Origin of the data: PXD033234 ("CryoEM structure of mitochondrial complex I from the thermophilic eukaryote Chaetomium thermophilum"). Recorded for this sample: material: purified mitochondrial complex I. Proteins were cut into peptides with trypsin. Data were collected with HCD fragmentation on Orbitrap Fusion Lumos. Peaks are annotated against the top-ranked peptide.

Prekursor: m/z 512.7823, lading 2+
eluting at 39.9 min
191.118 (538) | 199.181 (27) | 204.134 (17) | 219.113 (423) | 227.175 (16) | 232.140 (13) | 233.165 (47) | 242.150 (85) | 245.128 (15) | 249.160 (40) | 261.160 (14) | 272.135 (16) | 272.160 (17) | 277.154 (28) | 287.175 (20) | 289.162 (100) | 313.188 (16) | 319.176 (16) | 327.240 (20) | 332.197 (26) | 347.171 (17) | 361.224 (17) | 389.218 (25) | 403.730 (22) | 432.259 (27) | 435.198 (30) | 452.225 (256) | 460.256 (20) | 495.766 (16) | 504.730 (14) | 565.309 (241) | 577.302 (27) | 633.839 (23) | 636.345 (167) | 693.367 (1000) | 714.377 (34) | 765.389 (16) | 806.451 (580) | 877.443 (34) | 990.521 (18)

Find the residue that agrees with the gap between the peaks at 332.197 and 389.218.
The peaks are 57.021 apart, matching glycine (G) with residue mass 57.021.

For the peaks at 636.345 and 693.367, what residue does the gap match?
Peak-to-peak difference 57.022; matches glycine (G), residue mass 57.021.

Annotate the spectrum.
191.118 a2+
219.113 b2+
232.140 y2+
233.165 internal FL-CO
242.150 internal LGA
249.160 internal LY-CO
261.160 internal FL
272.135 y3-NH3+
277.154 internal LY
289.162 y3+
332.197 b3+
361.224 a4+
389.218 b4+
403.730 y8++
432.259 a5+
435.198 y4-NH3+
452.225 y4+
460.256 b5+
565.309 y5+
636.345 y6+
693.367 y7+
806.451 y8+

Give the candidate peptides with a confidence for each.
- AFLGALYGGR: firm, 99%
Another precursor seems to contribute: SALLYLYHSTLEK, 3+, precursor 513.28. Ions: b3+ 272.160, y6+ 714.377, y7+ 877.443, y8+ 990.521